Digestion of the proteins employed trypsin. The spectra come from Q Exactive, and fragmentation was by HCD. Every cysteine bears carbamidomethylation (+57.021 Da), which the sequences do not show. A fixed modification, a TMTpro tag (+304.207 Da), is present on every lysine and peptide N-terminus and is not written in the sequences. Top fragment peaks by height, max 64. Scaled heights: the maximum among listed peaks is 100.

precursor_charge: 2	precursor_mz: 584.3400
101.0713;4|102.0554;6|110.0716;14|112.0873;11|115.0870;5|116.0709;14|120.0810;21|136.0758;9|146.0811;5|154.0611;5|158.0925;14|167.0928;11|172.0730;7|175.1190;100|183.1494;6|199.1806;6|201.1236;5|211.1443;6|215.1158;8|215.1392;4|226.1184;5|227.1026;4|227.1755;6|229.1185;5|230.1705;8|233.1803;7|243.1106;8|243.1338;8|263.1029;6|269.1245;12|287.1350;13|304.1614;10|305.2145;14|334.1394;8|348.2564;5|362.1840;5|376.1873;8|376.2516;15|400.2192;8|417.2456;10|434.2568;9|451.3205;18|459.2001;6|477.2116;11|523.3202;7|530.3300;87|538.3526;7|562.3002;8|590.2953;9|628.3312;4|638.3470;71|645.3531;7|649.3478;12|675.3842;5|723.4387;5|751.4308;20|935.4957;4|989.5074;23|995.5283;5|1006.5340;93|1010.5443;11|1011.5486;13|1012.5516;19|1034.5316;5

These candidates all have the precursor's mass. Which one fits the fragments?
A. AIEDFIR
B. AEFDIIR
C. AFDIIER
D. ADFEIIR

Candidate C: AFDIIER. Number of matched b and y ions: 2 for A, 2 for B, 9 for C and 4 for D.

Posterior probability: 99%
Assignments: 175.1190: y1; 304.1614: y2; 417.2456: y3; 530.3300: y4; 645.3531: y5; 376.2516: b1; 523.3202: b2; 638.3470: b3; 751.4308: b4; 158.0925: y1-NH3; 287.1350: y2-NH3; 400.2192: y3-NH3; 628.3312: y5-NH3; 348.2564: a1; 723.4387: a4; 199.1806: int. II-CO; 201.1236: int. DI-CO; 215.1392: int. IE-CO; 227.1755: int. II; 229.1185: int. DI; 243.1338: int. IE; 263.1029: int. FD; 376.1873: int. FDI; 102.0554: Imm-E; 112.0873: Imm-R-NH3; 120.0810: Imm-F; 305.2145: tag ion